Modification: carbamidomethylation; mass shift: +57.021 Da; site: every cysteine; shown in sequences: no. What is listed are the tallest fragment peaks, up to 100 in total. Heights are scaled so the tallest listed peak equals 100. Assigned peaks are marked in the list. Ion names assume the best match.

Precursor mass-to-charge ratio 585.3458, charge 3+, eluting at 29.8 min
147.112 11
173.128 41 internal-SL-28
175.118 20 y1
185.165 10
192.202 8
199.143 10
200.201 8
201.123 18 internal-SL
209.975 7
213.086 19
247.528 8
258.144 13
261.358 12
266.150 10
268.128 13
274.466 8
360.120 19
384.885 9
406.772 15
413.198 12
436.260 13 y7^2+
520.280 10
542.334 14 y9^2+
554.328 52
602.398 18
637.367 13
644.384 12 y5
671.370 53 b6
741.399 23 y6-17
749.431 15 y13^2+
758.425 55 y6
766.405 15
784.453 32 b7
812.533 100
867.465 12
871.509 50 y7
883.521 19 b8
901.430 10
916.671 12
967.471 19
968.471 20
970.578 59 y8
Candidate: KQVDSLIVINNNKLR
Est. probability: 0.99
Next best: -
Monoisotopic mass: 1753.0210 Da; Mass error: -3.1 ppm; Bond coverage: 7 of 14; Source protein: Cell division protein FtsZ (ftsZ, A5FIX1); Residues whose order the peaks leave open: K1-Q2, V3-L6, N11-L14

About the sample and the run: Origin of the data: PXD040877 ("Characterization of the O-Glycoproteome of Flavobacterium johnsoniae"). The biological source of the sample is Flavobacterium johnsoniae UW101. The sample: strain: UW101; extract: SDS-PAGE gel bands, trypsin digest. The enzyme used for digestion was trypsin. Source instrument: Orbitrap Fusion Lumos.